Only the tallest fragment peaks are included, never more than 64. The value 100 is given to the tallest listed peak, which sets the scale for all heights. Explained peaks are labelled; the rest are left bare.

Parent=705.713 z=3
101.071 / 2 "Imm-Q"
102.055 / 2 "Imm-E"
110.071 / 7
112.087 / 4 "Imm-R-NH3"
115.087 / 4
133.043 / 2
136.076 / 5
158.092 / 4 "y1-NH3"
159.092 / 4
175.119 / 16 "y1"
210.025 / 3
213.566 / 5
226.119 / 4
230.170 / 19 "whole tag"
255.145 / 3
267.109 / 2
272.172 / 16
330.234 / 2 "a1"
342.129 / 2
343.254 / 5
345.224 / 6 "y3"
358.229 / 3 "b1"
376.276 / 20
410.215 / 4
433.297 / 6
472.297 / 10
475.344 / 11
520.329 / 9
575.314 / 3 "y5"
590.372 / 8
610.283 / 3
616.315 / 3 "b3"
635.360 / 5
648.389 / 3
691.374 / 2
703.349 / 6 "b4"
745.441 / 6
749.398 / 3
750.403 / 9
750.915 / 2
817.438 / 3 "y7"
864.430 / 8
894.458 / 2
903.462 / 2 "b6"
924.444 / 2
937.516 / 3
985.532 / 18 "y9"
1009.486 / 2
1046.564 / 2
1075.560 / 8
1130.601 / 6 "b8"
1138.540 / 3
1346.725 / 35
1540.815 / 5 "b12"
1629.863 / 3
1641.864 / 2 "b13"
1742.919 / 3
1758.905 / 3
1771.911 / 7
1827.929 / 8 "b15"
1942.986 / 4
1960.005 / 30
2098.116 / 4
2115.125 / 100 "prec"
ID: (tmt)-QEESLSARPALETEGLR
Posterior probability: 0.99
PTMs: a TMT 6/10/11-plex tag on the N-terminus | Formula: C86[13C]4H152N25[15N]O32 | Share of listed intensity explained: 43% | Cleavages seen: 11 of 16 | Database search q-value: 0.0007 | Protein: Selenoprotein S (SELENOS, Q9BQE4) | Location: 4-20

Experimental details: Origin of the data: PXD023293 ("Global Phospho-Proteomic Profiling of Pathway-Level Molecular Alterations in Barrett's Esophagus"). Derived from Homo sapiens. Experimental condition: material: esophageal biopsy; multiplexed: Barrett's esophagus, paired adjacent normal and non-Barrett's control biopsies. Peptides were generated by digestion with trypsin. Tandem mass spectra were obtained on Q Exactive HF-X. Fragments with a clear isotope pattern were recalculated as singly charged ions.